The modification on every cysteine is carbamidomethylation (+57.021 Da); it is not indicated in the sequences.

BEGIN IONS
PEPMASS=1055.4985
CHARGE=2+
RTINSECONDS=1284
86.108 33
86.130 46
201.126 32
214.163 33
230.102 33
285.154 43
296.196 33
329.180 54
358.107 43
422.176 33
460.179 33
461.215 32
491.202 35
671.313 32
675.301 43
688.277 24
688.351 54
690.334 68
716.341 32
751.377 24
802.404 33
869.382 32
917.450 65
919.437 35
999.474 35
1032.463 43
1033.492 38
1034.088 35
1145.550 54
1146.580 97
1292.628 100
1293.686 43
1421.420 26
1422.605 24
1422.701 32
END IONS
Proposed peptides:
#1 LSLQMDEFLDDLQ[Deamidated]LSGER [70%]
Neutral mass: 2108.982 Da
Fragment matches: 201.126: b2, 296.196: b3-H2O, 671.313: b6-NH3, 688.351: b6, 1033.492: y9, 1146.580: y10, 1422.701: y12

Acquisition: Sample conditions: organism: Helicobacter pylori. Digest: trypsin.